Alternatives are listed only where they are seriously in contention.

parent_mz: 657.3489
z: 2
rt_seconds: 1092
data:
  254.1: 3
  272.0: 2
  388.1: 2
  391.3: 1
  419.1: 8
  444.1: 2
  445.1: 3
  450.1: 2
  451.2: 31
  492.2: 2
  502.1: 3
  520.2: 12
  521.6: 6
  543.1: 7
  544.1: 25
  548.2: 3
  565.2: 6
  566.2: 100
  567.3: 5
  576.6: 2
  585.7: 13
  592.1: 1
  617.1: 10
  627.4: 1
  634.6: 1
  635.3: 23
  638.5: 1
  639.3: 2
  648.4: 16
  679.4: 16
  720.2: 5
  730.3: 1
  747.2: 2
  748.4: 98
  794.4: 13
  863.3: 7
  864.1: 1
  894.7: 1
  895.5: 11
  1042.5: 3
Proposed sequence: [Acetyl]-TQFTDIDK[iTRAQ8plex]
Certainty: almost certain, 99%
Mods: acetylation on the N-terminus and an iTRAQ 8-plex tag on K8
Chemical formula: C51[13C]7H92N13[15N]O20
Calculated mass: 1312.6818 Da
Precursor mass error: +1.1 ppm
Explained intensity: 86%
Bond coverage: 7 of 7
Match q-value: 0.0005
Source protein: Transketolase 1 (TKL1, P23254)
Position in protein: 2-9
Protein's organism: Saccharomyces cerevisiae
Measured neutral mass: 1312.683 Da
Order taken from the database: none
Explained peaks:
- y1, 451.2
- y2, 566.2
- y3, 679.4
- y4, 794.4
- y5, 895.5
- y6, 1042.5
- y6++, 521.6
- y7++, 585.7
- b2, 272.0
- b3, 419.1
- b4, 520.2
- b5, 635.3
- b6, 748.4
- b7, 863.3
- y2-H2O, 548.2
- b2-H2O, 254.1
- b4-H2O, 502.1
- b5-H2O, 617.1
- b6-H2O, 730.3
- a4, 492.2
- precursor-H2O++, 648.4
- y2 isotope, 567.3
- b7 isotope, 864.1

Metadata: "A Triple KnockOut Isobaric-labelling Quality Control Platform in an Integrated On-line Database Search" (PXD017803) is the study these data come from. The biological source of the sample is Saccharomyces cerevisiae. Cleaved with trypsin. Precursor fragmentation: CID. MS2 resolution: low (0.5 m/z tolerance).